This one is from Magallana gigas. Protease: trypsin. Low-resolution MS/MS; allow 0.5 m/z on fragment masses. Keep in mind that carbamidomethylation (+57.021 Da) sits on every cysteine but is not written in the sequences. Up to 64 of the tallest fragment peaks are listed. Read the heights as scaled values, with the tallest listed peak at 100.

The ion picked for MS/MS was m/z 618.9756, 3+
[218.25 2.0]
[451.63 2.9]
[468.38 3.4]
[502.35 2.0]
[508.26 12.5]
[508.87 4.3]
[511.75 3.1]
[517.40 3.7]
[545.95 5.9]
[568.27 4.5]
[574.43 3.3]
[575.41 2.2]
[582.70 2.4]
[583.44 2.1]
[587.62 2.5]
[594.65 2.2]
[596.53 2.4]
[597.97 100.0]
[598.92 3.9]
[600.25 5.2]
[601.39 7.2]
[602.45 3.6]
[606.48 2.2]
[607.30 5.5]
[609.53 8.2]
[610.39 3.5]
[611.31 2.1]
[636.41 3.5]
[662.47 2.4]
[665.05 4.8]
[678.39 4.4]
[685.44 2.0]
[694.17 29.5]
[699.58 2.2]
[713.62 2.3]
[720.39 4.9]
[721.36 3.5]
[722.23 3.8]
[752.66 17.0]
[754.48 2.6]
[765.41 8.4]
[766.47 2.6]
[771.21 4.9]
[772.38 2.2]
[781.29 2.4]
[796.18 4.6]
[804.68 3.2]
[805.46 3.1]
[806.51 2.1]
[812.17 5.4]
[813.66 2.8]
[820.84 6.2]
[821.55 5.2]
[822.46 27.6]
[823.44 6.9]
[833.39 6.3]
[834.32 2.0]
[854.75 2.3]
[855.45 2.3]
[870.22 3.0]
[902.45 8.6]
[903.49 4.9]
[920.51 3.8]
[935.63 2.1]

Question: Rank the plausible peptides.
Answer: DVNEYVLSIGENDLFK
Confidence in the match: confident, 99%

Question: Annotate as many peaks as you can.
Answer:
  636.41 y5
  765.41 y6
  822.46 y7
  935.63 y8
  720.39 b6
  833.39 b7
  920.51 b8
  902.45 b8-H2O
  508.26 b9-H2O++
  766.47 y6 isotope
  823.44 y7 isotope
  834.32 b7 isotope
  903.49 b8-H2O isotope

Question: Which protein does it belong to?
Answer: Uncharacterized protein (A0A8W8MG40), residues 630 to 645 (other genes whose proteins hold it: 1).